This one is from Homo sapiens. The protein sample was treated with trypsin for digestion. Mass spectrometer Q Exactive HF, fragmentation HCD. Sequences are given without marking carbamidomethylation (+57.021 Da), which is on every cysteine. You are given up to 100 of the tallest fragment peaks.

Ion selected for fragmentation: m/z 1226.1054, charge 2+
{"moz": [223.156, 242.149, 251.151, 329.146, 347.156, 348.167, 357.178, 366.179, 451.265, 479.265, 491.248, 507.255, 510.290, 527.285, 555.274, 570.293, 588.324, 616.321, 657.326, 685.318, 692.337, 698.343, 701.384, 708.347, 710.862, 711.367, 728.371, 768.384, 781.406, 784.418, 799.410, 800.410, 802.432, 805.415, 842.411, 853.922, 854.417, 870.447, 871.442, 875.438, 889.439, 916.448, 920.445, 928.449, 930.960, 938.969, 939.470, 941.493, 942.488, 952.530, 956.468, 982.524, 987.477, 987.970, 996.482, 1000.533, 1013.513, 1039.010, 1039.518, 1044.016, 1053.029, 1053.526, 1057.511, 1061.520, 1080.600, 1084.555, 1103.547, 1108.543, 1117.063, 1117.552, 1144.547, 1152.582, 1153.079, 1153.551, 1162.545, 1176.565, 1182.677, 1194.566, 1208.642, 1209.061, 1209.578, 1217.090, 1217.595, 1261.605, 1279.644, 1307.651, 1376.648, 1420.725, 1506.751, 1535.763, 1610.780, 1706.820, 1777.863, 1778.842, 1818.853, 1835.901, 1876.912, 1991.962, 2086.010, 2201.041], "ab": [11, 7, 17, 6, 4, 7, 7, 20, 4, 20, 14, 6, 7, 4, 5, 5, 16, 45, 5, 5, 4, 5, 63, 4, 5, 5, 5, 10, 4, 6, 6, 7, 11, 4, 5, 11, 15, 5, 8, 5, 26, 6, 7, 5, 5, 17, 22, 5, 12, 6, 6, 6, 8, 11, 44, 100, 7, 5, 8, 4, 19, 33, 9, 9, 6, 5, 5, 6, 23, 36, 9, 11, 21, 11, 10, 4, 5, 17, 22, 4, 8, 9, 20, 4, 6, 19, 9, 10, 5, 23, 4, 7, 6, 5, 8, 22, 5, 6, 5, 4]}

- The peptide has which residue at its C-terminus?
  Glutamate (E)

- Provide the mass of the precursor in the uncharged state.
  By the relation M = (m/z − 1.00728) × 2, M is 2450.196 Da.

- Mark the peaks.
  347.156: y3, 916.448: y9, 1144.547: y11, 1835.901: y17, 2086.010: y19, 2201.041: y20, 251.151: b2, 366.179: b3, 479.265: b4, 616.321: b5, 842.411: b7, 956.468: b8, 1057.511: b9, 1194.566: b10, 1307.651: b11, 1420.725: b12, 710.862: b12^2, 1535.763: b13, 768.384: b13^2, 1706.820: b15, 853.922: b15^2, 1777.863: b16, 889.439: b16^2, 1876.912: b17, 938.969: b17^2, 1991.962: b18, 996.482: b18^2, 1053.029: b19^2, 1117.063: b20^2, 1152.582: b21^2, 329.146: y3-H2O, 1818.853: y17-NH3, 348.167: b3-H2O, 1176.565: b10-H2O, 987.477: b18-H2O^2, 987.970: b18-NH3^2, 1044.016: b19-H2O^2, 1108.543: b20-NH3^2, 223.156: a2, 451.265: a4, 588.324: a5, 1217.090: p-H2O^2, 1217.595: p-NH3^2, 242.149: int. LQ, 357.178: int. DLQ, 692.337: int. PENTHI, 711.367: b12^2 M+1, 854.417: b15^2 M+1, 939.470: b17^2 M+1, 1053.526: b19^2 M+1, 1153.079: b21^2 M+1

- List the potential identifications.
  - HIDIHPENTHILDGNAVDLQAE, confident

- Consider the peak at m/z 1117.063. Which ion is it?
  The annotation at m/z 1117.063 is b20^2, which stands for the first 20 residues (HIDIHPENTHILDGNAVDLQ), charge 2+.

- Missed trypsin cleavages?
  None.

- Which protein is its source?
  Glucosamine-6-phosphate deaminase 1 (GNPDA1, P46926), residues 96 to 117.